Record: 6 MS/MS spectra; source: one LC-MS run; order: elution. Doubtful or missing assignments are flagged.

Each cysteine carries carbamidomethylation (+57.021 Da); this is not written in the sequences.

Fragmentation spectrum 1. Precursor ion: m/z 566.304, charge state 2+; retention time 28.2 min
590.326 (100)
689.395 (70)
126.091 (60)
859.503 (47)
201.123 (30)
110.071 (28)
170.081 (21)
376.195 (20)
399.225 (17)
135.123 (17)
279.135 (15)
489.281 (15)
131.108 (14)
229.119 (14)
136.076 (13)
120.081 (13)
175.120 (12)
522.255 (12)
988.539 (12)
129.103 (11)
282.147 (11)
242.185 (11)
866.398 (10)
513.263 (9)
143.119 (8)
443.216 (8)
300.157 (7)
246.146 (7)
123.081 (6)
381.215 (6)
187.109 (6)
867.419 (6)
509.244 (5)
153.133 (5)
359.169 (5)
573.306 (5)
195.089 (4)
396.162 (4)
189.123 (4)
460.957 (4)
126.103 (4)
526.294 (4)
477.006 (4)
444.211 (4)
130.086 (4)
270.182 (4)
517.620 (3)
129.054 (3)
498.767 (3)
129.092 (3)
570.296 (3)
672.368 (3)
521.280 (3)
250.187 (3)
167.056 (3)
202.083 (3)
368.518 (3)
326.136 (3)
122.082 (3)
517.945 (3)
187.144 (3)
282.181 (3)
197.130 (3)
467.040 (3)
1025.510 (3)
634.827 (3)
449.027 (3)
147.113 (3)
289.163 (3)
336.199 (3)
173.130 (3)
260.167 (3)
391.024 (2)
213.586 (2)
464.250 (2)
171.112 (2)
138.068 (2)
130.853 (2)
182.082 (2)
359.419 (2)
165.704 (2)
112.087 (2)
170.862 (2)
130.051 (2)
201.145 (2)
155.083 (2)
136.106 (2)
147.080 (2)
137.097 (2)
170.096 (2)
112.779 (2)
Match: VEK[Malonyl]VTISNR
How sure: 99%
Intensity explained: 36%
Cleavages seen: 7 of 8
Assigned peaks:
112.087: R-NH3 immonium
175.120: y(1)
201.123: a(2)
229.119: b(2)
289.163: y(2)
336.199: y(6)-H2O²⁺
359.169: y(3)-NH3
376.195: y(3)
443.216: b(3)
489.281: y(4)
573.306: y(5)-NH3
590.326: y(5)
672.368: y(6)-NH3
689.395: y(6)

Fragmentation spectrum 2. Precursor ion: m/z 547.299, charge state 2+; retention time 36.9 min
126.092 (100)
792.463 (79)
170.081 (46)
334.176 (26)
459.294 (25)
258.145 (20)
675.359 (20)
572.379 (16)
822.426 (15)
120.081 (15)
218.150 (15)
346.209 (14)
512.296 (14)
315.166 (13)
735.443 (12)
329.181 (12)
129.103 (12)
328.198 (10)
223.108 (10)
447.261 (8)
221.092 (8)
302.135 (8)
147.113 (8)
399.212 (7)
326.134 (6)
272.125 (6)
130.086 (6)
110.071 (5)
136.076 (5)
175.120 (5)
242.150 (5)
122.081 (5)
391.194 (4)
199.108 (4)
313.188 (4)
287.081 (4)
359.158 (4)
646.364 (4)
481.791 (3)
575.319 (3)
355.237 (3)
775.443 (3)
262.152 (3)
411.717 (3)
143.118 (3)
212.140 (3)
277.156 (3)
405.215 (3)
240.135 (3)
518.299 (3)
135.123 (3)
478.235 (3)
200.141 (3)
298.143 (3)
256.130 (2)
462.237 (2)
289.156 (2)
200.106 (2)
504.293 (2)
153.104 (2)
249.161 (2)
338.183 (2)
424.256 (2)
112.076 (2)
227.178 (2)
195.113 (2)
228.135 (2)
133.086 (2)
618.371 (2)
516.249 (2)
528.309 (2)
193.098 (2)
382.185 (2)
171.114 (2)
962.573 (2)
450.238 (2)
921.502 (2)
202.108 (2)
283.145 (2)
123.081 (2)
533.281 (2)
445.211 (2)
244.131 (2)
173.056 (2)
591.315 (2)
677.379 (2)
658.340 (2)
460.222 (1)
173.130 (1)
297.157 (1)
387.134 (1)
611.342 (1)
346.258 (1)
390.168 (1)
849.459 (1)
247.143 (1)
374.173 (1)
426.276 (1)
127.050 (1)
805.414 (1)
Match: SK[Malonyl]GYILQAK
How sure: 99%
Intensity explained: 39%
Cleavages seen: 7 of 8
Assigned peaks:
129.103: y(1)-H2O
130.086: y(1)-NH3
136.076: Y immonium
147.113: y(1)
200.141: y(2)-H2O
218.150: y(2)
302.135: b(2)
313.188: int LQA
328.198: y(3)-H2O
329.181: y(3)-NH3
334.176: int GYI
346.209: y(3)
355.237: int ILQ
359.158: b(3)
447.261: int GYIL
459.294: y(4)
518.299: int YILQ
572.379: y(5)
735.443: y(6)
775.443: y(7)-NH3
792.463: y(7)

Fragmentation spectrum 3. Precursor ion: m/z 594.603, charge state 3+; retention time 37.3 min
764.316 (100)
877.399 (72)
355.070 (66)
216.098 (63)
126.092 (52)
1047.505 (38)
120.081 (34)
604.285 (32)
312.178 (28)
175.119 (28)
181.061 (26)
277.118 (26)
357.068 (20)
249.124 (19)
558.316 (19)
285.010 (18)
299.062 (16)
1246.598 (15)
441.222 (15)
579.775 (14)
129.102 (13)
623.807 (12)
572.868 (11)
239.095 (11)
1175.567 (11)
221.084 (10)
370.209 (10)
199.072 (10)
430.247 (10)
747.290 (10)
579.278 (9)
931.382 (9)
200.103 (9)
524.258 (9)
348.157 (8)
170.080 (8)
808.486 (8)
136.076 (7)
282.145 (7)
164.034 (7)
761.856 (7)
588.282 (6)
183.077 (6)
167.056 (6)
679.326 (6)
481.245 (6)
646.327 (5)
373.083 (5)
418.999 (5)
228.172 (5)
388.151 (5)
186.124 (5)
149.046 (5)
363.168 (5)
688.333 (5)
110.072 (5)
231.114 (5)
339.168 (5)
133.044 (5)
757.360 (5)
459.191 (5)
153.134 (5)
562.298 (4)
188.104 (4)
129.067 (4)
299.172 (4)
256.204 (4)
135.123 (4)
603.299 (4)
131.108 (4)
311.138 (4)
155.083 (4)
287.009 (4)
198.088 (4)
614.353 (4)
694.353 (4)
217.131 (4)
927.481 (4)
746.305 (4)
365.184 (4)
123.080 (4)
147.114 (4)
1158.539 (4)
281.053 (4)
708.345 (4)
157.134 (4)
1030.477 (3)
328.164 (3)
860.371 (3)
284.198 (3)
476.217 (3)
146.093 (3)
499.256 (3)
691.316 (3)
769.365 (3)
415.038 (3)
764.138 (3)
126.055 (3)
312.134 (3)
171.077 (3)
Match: SQFEAQK[Malonyl]ICYEHR
How sure: 99%
Intensity explained: 38%
Cleavages seen: 8 of 12
Assigned peaks:
110.072: H immonium
120.081: F immonium
133.044: C(cam) immonium
136.076: Y immonium
175.119: y(1)
188.104: a(2)
198.088: b(2)-H2O
199.072: b(2)-NH3
216.098: b(2)
312.178: y(2)
348.157: int FEA
363.168: b(3)
441.222: y(3)
476.217: int QFEA
604.285: y(4)
746.305: y(5)-H2O
747.290: y(5)-NH3
764.316: y(5)
860.371: y(6)-NH3
877.399: y(6)

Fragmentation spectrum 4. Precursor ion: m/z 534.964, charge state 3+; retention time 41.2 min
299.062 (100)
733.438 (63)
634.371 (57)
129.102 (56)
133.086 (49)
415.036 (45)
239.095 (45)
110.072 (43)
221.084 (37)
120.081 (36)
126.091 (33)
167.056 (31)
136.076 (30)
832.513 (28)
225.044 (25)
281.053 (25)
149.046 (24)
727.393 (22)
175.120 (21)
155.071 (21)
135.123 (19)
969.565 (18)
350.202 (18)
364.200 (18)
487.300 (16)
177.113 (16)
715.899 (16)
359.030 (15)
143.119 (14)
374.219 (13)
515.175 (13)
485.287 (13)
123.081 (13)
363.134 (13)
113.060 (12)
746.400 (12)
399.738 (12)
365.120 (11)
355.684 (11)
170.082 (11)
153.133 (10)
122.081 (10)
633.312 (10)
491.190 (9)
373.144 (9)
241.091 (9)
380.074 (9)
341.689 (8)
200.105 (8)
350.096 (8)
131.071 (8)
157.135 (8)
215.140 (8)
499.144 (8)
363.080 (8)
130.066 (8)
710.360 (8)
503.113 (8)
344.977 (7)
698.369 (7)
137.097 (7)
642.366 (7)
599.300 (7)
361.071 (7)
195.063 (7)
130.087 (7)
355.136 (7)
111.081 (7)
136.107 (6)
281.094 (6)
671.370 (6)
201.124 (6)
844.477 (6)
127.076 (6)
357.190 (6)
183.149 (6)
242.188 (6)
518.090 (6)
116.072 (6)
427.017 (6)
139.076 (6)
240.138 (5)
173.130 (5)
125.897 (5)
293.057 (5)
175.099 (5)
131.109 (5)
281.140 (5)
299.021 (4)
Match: KFSGK[Malonyl]HVVFIAQR
How sure: 75%
Other contenders: K[Malonyl]FSGKHVVFIAQR (25%)
The site of the modification is ambiguous.
Assigned peaks (best match):
110.072: H immonium
120.081: F immonium
175.120: y(1)
357.190: y(3)-NH3
374.219: y(3)
485.287: y(8)²⁺
487.300: y(4)
634.371: y(5)
733.438: y(6)
832.513: y(7)
969.565: y(8)

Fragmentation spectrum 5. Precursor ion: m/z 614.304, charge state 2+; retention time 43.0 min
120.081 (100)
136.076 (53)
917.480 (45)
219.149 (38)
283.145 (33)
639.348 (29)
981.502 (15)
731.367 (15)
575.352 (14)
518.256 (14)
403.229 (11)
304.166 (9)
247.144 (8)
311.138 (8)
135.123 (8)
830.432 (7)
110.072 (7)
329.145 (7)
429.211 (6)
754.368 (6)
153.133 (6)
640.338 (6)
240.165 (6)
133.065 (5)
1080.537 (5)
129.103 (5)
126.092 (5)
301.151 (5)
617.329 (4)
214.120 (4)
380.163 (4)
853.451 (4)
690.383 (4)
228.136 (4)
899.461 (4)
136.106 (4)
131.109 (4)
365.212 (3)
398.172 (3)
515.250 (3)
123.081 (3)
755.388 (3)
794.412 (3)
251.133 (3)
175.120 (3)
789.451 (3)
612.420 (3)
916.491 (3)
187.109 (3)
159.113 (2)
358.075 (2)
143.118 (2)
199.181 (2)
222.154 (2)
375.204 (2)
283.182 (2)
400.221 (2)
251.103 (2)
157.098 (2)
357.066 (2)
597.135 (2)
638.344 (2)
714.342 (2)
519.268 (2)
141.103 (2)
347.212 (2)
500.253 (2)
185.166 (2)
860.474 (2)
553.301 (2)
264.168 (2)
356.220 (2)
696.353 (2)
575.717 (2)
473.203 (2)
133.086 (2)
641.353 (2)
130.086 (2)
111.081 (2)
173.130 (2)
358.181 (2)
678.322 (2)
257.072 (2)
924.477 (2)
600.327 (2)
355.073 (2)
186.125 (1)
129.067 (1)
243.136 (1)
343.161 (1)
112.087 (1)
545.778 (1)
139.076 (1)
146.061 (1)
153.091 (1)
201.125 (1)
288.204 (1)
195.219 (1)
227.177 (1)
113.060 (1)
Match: FYSVNVK[Malonyl]ER
How sure: 60%
Other contenders: FYVSNVK[Malonyl]ER (15%)
These differ by one swap of neighbours.
Assigned peaks (best match):
112.087: R-NH3 immonium
120.081: F immonium
136.076: Y immonium
159.113: int SV-CO
175.120: y(1)
186.125: int VN-CO
187.109: int SV
214.120: int VN
251.103: int YS
283.145: a(2)
301.151: int SVN
304.166: y(2)
311.138: b(2)
380.163: b(3)-H2O
398.172: b(3)
400.221: int SVNV
500.253: y(3)-H2O
518.256: y(3)
617.329: y(4)
714.342: y(5)-NH3
731.367: y(5)
830.432: y(6)
899.461: y(7)-H2O
917.480: y(7)
1080.537: y(8)

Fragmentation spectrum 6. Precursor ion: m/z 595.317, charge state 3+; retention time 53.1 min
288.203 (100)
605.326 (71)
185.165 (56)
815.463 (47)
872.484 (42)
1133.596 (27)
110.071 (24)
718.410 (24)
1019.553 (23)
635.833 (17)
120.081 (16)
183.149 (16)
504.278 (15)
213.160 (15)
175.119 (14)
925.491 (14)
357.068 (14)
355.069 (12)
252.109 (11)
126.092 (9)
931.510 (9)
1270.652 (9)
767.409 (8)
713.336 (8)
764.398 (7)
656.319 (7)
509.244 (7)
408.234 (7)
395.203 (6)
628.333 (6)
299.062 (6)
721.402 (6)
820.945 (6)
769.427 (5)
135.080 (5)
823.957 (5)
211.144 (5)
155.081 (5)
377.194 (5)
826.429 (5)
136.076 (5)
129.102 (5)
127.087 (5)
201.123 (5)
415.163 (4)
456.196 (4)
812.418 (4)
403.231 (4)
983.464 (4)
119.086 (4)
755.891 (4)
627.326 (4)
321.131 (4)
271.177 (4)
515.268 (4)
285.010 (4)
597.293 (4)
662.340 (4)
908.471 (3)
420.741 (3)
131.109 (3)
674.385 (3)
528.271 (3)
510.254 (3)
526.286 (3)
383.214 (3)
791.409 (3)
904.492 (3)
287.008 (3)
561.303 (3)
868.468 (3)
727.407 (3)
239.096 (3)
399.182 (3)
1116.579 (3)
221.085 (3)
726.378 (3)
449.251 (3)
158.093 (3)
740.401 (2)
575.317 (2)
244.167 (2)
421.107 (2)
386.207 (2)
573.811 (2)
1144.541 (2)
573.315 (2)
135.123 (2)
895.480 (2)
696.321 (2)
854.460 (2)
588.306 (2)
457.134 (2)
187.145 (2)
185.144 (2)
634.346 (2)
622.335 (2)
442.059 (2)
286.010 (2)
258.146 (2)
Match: VLSK[Malonyl]HNFGPITTDIR
How sure: 99%
Intensity explained: 66%
Cleavages seen: 12 of 14
Assigned peaks:
110.071: H immonium
120.081: F immonium
127.087: int GP-CO
155.081: int GP
158.093: y(1)-NH3
175.119: y(1)
183.149: int PI-CO
185.165: a(2)
201.123: int LS
211.144: int PI
213.160: b(2)
252.109: int HN
271.177: y(2)-NH3
288.203: y(2)
386.207: y(3)-NH3
403.231: y(3)
408.234: y(7)²⁺
456.196: int HNFG
504.278: y(4)
528.271: int PITTD
605.326: y(5)
635.833: y(11)²⁺
718.410: y(6)
815.463: y(7)
872.484: y(8)
1019.553: y(9)
1116.579: y(10)-NH3
1133.596: y(10)
1270.652: y(11)

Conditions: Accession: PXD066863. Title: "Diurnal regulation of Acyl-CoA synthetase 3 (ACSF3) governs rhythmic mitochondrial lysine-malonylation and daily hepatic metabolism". The material is from Mus musculus. The study asks how the mitochondrial enzyme ACSF3 drives daily rhythms of protein lysine malonylation and hepatic metabolism. Livers from control shRNA and Acsf3 knockdown mice were collected around the clock, spiked with a common heavy SILAC liver reference, and malonylated peptides were enriched and quantified. The sample: material: liver; genotype: Acsf3 knockdown (sh-Acsf3); time: 21 hour; extract: anti-malonyl-lysine antibody enrichment; spike-in: heavy SILAC liver reference mix. For digestion, trypsin was used. Which instrument and fragmentation? Orbitrap Exploris 480 and HCD.